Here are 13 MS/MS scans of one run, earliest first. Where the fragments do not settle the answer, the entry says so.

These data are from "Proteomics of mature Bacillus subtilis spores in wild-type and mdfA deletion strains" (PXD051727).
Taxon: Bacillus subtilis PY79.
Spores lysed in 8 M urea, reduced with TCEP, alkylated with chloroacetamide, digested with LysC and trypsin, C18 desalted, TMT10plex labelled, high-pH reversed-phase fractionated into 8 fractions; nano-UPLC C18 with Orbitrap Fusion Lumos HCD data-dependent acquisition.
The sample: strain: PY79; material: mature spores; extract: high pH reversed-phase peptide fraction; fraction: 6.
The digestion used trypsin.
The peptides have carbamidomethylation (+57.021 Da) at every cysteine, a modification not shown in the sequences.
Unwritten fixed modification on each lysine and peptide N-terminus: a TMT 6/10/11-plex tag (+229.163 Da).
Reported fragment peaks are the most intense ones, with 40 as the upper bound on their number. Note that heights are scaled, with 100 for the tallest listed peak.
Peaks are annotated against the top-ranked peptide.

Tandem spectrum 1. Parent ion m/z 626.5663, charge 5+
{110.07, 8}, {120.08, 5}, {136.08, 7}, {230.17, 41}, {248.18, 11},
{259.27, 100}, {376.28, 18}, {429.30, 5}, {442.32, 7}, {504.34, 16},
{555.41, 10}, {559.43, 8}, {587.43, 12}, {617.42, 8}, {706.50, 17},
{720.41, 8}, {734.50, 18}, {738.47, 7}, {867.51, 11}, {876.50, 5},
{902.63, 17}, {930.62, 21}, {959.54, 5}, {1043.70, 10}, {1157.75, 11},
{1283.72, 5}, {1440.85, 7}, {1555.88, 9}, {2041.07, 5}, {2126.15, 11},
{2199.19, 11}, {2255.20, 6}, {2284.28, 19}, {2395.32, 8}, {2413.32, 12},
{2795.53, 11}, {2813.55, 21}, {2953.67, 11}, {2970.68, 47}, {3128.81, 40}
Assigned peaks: imm(F) 120.08; tag ion 230.17; y1 376.28; y2 504.34; a1 559.43; b1 587.43; y3 617.42; a2 706.50; b2 734.50; a4 902.63; b4 930.62; b5 1043.70; b6 1157.75; y8 1440.85; y9 1555.88; y15 2199.19; b14 2284.28; y17 2395.32; b15 2413.32; p 3128.81
Likeliest peptide: KFPVLNTSIDDKTDEVIQK with a sodium ion in place of a proton (+21.982 Da); the site is not settled
Confidence in the match: 0.90
Also possible: -

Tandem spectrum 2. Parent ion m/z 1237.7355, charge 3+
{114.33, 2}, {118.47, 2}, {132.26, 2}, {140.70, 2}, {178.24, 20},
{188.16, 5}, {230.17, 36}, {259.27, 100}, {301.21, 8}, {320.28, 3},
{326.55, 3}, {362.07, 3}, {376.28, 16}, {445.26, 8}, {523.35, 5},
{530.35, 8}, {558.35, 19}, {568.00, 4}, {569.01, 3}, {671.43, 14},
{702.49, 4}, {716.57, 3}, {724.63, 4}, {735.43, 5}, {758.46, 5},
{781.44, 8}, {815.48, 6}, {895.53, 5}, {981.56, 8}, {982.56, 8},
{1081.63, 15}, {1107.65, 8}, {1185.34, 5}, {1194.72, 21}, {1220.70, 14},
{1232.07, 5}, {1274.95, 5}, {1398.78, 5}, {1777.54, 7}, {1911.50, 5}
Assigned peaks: tag ion 230.17; b1 301.21; y1 376.28; b3 445.26; a4 530.35; b4 558.35; b5 671.43; y4 702.49; b6 758.46; b7 815.48
Likeliest peptide: ASGLLSGPEVKPVTENKEELIEAVRK isolated at M+1
Confidence in the match: 0.75
Also possible: ASGLLSGPEVKPVTEN[Deamidated]KEELIEAVRK (0.15)
The 1 Da shift has two readings: isotope or deamidation.

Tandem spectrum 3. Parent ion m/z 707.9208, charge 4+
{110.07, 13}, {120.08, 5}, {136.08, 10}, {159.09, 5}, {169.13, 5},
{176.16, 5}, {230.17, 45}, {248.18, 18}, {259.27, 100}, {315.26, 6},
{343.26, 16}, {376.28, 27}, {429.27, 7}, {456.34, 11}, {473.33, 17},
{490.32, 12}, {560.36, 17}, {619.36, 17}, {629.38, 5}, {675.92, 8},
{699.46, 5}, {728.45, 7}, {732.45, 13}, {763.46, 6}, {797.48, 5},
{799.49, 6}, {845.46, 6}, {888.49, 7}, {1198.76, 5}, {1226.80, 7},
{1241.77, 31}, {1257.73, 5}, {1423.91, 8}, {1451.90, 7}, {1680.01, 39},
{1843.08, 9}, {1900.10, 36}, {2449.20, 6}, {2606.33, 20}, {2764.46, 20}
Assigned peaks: imm(Y) 136.08; tag ion 230.17; y1 376.28; b2 429.27; y2 490.32; y3 619.36; y4 732.45; b8 1241.77; a10 1423.91; b10 1451.90; b12 1680.01; b13 1843.08; b14 1900.10
Likeliest peptide: AQPGSTIKPILDYGPVIENK isolated at M+1
Confidence in the match: 0.99
Also possible: -
Theoretical neutral mass: 2826.6464 Da; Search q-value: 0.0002; Residues the ladder does not order: A1-Q2, P3-K8, P9-I10, L11-D12, P15-V16

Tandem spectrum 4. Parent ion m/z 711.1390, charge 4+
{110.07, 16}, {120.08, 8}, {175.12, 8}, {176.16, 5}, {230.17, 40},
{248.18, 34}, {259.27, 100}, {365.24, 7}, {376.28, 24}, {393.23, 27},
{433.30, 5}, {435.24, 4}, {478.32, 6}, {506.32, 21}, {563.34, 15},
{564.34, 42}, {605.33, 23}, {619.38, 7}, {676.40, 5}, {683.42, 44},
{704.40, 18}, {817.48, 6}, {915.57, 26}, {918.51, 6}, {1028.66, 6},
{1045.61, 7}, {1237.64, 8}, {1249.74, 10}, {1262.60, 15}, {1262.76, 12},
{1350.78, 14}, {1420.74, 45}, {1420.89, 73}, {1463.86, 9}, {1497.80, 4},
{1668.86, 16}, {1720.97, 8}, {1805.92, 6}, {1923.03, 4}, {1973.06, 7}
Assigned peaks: imm(F) 120.08; tag ion 230.17; y1 376.28; y2 433.30; b3 605.33; y3 619.38; a4 676.40; b4 704.40; b5 817.48; y7 1249.74; y8 1350.78; y9 1463.86; y12 1720.97; y14 1923.03
Likeliest peptide: FNNVLTSN[Deamidated]GAEITGTKDWGK isolated at M+1
Confidence in the match: 0.90
Also possible: -
Theoretical neutral mass: 2839.5325 Da; Residues the ladder does not order: F1-N3, S7-N8, G9-E11, G14-D17

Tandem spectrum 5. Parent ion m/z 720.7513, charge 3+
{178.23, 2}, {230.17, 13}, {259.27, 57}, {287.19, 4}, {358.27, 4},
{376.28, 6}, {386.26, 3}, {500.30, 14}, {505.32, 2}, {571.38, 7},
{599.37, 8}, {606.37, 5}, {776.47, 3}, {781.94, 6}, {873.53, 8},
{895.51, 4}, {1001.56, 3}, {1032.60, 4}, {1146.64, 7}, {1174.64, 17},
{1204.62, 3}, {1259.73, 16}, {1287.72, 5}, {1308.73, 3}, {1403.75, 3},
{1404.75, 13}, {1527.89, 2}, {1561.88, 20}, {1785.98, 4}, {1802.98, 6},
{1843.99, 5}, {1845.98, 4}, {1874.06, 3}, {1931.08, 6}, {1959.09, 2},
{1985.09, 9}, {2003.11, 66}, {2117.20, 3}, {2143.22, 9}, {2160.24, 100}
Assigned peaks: nothing assigned
Likeliest peptide: none found

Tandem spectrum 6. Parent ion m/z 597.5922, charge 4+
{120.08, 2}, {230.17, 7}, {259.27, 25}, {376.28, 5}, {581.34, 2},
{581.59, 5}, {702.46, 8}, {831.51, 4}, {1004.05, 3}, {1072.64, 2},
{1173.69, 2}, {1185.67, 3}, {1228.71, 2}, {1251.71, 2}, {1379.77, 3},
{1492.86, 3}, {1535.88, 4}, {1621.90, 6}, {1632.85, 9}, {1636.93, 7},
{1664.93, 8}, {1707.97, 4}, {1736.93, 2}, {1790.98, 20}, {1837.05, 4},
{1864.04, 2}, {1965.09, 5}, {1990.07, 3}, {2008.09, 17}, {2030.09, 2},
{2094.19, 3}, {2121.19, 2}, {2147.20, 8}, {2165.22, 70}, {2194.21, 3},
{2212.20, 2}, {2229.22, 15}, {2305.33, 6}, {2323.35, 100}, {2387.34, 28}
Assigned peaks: tag ion 230.17; y1 376.28; p-CH4SO++++ 581.59; b2 702.46; b5 1072.64; b6 1173.69; y9-CH4SO 1251.71; y10-CH4SO 1379.77; y11-CH4SO 1492.86; y12-CH4SO 1621.90; a10 1636.93; b10 1664.93; y13-CH4SO 1736.93; p 2387.34
Likeliest peptide: KDELQTIVQELSM[Oxidation]K with a sodium ion in place of a proton (+21.982 Da); the site is not settled
Confidence in the match: 0.40
Also possible: another sequence or form (0.60)

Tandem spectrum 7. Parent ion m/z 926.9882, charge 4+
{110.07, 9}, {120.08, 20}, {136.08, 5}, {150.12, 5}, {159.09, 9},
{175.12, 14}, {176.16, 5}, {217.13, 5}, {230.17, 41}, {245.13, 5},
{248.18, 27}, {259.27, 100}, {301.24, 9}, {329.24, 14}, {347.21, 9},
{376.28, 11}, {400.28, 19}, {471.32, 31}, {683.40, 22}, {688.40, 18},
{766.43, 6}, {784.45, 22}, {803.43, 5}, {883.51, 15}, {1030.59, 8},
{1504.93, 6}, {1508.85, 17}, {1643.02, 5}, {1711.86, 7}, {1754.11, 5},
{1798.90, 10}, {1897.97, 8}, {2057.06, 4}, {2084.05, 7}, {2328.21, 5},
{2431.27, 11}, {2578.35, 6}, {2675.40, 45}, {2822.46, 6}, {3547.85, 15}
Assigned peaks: imm(H) 110.07; imm(F) 120.08; imm(W) 159.09; y1 175.12; int(FP-CO) 217.13; tag ion 230.17; int(FP) 245.13; a1 301.24; b1 329.24; y3 347.21; b2 400.28; b3 471.32; b5 683.40; y6 688.40; b6-H2O 766.43; b6 784.45; y7 803.43; b7 883.51; b8 1030.59; y11 1508.85; b14 1711.86; b15 1798.90; b16 1897.97; b17 2084.05; y19 2431.27; y20 2578.35; y21 2675.40; y22 2822.46
Likeliest peptide: VAAPDTVFPFSQAESVWLPNHKDVLETAR and a sodium ion in place of a proton (+21.982 Da), position not fixed by the fragments
Confidence in the match: 0.90
Also possible: -

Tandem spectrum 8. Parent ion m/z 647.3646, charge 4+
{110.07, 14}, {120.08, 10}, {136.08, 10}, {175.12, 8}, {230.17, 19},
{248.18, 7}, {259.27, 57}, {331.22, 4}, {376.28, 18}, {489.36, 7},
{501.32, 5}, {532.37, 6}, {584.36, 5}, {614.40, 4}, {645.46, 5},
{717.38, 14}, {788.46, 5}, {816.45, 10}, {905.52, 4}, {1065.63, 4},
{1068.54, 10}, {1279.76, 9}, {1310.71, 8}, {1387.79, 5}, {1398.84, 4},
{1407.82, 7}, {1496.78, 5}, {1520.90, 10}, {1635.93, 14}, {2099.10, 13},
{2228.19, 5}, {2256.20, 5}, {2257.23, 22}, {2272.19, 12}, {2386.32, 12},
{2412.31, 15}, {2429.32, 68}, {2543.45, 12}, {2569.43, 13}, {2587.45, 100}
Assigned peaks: imm(Y) 136.08; y1 175.12; tag ion 230.17; b1 331.22; y5 501.32; y6 614.40; y8 905.52; y18 2256.20; b18 2412.31
Likeliest peptide: TPYKGPVEETVYQLVGGLR plus a sodium ion in place of a proton (+21.982 Da), site not determined
Confidence in the match: 0.40
Also possible: another sequence or form (0.60)

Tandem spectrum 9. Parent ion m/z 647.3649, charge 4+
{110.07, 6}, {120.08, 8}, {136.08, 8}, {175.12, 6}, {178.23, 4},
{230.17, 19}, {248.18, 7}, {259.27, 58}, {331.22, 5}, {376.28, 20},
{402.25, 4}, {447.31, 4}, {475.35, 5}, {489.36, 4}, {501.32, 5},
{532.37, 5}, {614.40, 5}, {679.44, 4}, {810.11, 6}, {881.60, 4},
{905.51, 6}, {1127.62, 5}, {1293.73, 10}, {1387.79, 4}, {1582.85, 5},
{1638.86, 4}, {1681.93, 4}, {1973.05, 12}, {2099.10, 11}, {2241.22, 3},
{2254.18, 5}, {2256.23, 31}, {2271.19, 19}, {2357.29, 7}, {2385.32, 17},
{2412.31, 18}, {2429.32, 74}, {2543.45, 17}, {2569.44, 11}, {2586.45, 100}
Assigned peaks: imm(Y) 136.08; y1 175.12; tag ion 230.17; b1 331.22; y4 402.25; y5 501.32; y6 614.40; p++ 1293.73; b10 1582.85; y15 1638.86; b11 1681.93; b13 1973.05; y18 2256.23; b18 2412.31; p 2586.45
Likeliest peptide: TPYKGPVEETVYQLVGGLR and a sodium ion in place of a proton (+21.982 Da), position not fixed by the fragments
Confidence in the match: 0.40
Also possible: another sequence or form (0.60)

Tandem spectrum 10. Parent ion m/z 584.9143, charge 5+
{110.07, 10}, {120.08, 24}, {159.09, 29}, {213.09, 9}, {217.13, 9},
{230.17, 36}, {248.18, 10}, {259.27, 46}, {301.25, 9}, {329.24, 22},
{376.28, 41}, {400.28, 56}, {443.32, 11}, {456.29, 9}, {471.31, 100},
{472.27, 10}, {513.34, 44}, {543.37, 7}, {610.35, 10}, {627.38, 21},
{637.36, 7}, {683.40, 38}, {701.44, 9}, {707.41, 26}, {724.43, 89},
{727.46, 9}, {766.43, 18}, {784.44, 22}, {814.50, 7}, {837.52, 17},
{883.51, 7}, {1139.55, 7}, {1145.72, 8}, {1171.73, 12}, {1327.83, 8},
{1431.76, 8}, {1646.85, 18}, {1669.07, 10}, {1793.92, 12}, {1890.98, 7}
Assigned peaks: imm(H) 110.07; imm(F) 120.08; imm(W) 159.09; int(PD) 213.09; tag ion 230.17; a1 301.25; b1 329.24; y1 376.28; b2 400.28; a3 443.32; b3 471.31; y2 513.34; y3-NH3 610.35; y3 627.38; b5 683.40; y4-NH3 707.41; y4 724.43; b6-H2O 766.43; b6 784.44; y5 837.52; b7 883.51; y10 1431.76; y12 1646.85; y13 1793.92; y14 1890.98
Likeliest peptide: VAAPDTVFPFSQAESVWLPNHK plus a sodium ion in place of a proton (+21.982 Da), site not determined
Confidence in the match: 0.90
Also possible: -

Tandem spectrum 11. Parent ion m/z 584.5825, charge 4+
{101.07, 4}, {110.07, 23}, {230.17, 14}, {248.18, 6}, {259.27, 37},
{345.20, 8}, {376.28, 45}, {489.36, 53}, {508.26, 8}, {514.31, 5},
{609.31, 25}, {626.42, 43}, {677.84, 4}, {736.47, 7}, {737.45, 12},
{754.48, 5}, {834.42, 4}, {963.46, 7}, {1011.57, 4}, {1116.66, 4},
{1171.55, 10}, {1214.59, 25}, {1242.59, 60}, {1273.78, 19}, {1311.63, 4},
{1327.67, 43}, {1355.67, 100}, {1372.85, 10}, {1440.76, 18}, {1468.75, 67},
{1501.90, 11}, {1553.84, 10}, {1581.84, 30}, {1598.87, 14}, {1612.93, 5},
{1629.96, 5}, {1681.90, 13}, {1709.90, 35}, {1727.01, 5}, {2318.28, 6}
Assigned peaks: nothing assigned
Likeliest peptide: not identified

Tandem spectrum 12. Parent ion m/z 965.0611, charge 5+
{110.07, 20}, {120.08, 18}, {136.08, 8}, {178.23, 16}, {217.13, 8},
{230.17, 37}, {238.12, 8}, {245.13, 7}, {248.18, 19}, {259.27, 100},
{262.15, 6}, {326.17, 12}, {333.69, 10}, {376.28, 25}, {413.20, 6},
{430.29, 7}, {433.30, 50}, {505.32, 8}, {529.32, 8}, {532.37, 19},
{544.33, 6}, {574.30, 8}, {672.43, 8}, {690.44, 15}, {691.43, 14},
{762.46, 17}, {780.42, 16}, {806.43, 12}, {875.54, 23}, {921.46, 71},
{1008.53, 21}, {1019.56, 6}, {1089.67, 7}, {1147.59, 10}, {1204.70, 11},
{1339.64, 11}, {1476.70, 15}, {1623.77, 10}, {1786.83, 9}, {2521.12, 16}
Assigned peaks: imm(H) 110.07; imm(F) 120.08; imm(Y) 136.08; int(FP-CO) 217.13; tag ion 230.17; int(FP) 245.13; y1 376.28; b2 430.29; y2 433.30; y3 532.37; b3 544.33; y5-H2O 672.43; y5 690.44; b5 806.43; b6 921.46; y9 1019.56; b10 1339.64; b11 1476.70; b12 1623.77; b13 1786.83
Likeliest peptide: TVNFDDPGTYHFYFGNQNGDPGTIM[Oxidation]TFFPFQGSGQGTVGK isolated at M+1
Confidence in the match: 0.40
Also possible: TVNFDDPGTYHFYFGNQN[Deamidated]GDPGTIM[Oxidation]TFFPFQGSGQGTVGK (0.30); TVNFDDPGTYHFYFGNQNGDP[Oxidation]GTIMTFFPFQGSGQGTVGK isolated at M+1 (0.05); TVNFDDPGTYHFYFGN[Deamidated]QNGDPGTIM[Oxidation]TFFPFQGSGQGTVGK (0.05); another sequence or form (0.20)

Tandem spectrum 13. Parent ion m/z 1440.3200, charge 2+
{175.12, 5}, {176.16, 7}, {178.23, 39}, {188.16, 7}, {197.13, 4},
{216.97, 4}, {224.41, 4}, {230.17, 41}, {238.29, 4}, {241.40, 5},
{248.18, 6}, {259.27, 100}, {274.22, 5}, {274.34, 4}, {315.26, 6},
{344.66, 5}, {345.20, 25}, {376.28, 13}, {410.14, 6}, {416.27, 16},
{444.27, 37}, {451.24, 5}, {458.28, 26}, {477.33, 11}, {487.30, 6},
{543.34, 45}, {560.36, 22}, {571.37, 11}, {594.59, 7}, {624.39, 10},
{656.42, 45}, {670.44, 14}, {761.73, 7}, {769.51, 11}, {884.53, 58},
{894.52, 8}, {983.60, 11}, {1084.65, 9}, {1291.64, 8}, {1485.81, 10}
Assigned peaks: tag ion 230.17; b1 345.20; y1 376.28; a2 416.27; b2 444.27; y2 477.33; b3 543.34; y3 624.39; b4 656.42; b5 769.51; b6 884.53; b7 983.60; b8 1084.65
Likeliest peptide: DVVLLDVTPLSLGIETM[Oxidation]GGVFTK isolated at M+1
Confidence in the match: 0.98
Also possible: -
Theoretical neutral mass: 2877.6179 Da; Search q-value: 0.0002; Residues the ladder does not order: P9-V20